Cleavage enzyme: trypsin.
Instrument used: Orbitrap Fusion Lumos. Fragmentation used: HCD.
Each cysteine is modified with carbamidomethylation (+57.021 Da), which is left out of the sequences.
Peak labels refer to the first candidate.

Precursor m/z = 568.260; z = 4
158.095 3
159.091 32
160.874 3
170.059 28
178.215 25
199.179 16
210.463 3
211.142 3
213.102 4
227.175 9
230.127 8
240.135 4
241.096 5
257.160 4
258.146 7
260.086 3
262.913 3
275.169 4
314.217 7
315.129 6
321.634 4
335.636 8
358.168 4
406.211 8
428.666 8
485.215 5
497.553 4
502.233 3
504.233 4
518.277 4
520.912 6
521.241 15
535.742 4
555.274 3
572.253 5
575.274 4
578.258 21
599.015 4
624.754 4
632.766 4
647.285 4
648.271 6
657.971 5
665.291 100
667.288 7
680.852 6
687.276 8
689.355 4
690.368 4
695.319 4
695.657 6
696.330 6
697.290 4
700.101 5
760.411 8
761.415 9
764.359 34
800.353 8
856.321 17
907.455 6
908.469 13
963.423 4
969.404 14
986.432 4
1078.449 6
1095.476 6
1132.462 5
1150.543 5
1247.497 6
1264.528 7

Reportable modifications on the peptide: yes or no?
Yes, it has a diglycine remnant of ubiquitin on K11.

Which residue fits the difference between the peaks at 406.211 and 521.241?
The peaks are 115.030 apart, matching aspartate (D) with residue mass 115.027.

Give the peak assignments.
W immonium	159.091
a2	230.127
y2-18	257.160
y2-17	258.146
SGD internal	260.086
y2	275.169
DK[+114.0429] internal	358.168
y3	406.211
y4	521.241
y5	578.258
b10^2	632.766
y6-18	647.285
y6-17	648.271
y6	665.291
y17^3	695.319
y17^3 13C	695.657
y7	764.359
b8	986.432
b10	1264.528

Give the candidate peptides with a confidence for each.
WAEYHADIYDK[+114.0429]VSGDMQK [secure]

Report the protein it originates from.
14 kDa phosphohistidine phosphatase (PHPT1, Q9NRX4), residues 49 to 66.